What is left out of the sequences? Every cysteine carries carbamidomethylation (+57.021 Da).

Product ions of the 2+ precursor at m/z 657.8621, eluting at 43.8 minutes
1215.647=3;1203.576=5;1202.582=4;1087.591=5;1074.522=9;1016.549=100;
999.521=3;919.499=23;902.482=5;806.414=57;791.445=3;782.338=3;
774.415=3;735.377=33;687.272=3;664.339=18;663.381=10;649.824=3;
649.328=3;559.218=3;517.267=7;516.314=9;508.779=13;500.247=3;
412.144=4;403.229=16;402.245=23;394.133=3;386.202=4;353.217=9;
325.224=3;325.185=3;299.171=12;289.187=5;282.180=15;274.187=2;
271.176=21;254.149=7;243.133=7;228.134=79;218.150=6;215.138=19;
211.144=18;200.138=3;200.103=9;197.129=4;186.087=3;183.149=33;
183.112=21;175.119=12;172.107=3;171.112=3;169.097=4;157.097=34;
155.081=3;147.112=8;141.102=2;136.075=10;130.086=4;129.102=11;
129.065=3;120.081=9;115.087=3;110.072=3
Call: VGAAPLAAFDQVR (confident, 99%)
Error: +0.4 ppm
Backbone bonds with an ion: 12 of 12
Precursor neutral mass: 1313.710 Da
Identified fragments: 120.081 (Imm-F), 129.065 (internal GA), 129.102 (a2), 141.102 (internal AP-CO), 157.097 (b2), 169.097 (internal AP), 175.119 (y1), 183.149 (internal PL-CO), 200.103 (internal GAA), 200.138 (a3), 211.144 (internal PL), 228.134 (b3), 271.176 (a4), 274.187 (y2), 282.180 (internal APL), 299.171 (b4), 353.217 (internal AAPL), 402.245 (y3), 500.247 (y4-NH3), 508.779 (y9^2+), 517.267 (y4), 664.339 (y5), 735.377 (y6), 806.414 (y7), 919.499 (y8), 999.521 (y9-NH3), 1016.549 (y9), 1087.591 (y10), 1215.647 (y12)

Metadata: The protein sample was treated with trypsin for digestion. MS instrument: Q Exactive | fragmentation: HCD.